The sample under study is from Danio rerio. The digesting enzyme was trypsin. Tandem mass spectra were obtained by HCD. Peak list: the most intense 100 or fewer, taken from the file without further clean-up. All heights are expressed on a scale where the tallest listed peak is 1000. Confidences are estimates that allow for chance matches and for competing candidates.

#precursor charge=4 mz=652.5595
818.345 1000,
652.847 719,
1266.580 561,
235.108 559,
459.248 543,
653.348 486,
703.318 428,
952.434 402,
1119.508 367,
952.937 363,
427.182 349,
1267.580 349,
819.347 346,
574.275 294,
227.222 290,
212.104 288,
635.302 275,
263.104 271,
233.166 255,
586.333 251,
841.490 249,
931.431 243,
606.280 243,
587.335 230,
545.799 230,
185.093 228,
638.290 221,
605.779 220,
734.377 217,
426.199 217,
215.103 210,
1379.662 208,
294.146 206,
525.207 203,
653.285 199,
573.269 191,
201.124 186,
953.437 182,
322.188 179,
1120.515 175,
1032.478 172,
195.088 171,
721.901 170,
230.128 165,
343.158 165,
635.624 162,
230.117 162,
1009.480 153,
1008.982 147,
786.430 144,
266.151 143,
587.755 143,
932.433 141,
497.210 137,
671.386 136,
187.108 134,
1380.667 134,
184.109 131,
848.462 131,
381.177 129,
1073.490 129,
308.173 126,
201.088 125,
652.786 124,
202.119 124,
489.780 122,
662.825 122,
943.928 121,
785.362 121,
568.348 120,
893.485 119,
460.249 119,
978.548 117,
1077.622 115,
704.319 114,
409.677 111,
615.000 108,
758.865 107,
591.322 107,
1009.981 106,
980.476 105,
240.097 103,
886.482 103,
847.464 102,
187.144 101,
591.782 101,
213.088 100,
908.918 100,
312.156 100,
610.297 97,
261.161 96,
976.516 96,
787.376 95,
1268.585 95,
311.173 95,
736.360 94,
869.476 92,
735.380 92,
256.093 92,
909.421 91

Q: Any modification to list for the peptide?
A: None to report.

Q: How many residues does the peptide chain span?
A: The peptide is 22 residues long.

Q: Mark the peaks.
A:
  322.188 y2 +FR
  459.248 y3 +H
  230.128 y3²⁺
  574.275 y4 +D
  703.318 y5 +E
  235.108 y5³⁺
  818.345 y6 +D
  409.677 y6²⁺
  931.431 y7 +I
  1032.478 y8 +T
  1119.508 y9 +S
  1266.580 y10 +F
  1379.662 y11 +I
  758.865 y12²⁺ +H
  787.376 y13²⁺ +G
  908.918 y15²⁺ +NE
  606.280 y15³⁺
  952.434 y16²⁺ +S
  1008.982 y17²⁺ +L
  230.117 b2 +QT
  343.158 y5-H2O²⁺
  943.928 y16-NH3²⁺
  212.104 b2-H2O
  213.088 b2-NH3
  311.173 b3-H2O
  312.156 b3-NH3
  426.199 b4-H2O
  427.182 b4-NH3
  573.269 b5-H2O
  1073.490 b10-H2O
  605.779 b11-H2O²⁺
  202.119 a2
  187.108 int. VD-CO
  195.088 int. GH
  201.124 int. TV
  215.103 int. VD
  233.166 int. FL-CO
  261.161 int. FL
  263.104 int. DF
  308.173 int. GHI
  460.249 y3 13C
  704.319 y5 13C
  819.347 y6 13C
  909.421 y15²⁺ 13C
  932.433 y7 13C
  952.937 y16²⁺ 13C
  953.437 y16²⁺ 13C2
  1009.480 y17²⁺ 13C
  1009.981 y17²⁺ 13C2
  1120.515 y9 13C
  1267.580 y10 13C
  1268.585 y10 13C2
  1380.667 y11 13C

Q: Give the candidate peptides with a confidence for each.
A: QTVDFLSNEGHIFSTIDEDHFR
P(correct): 99%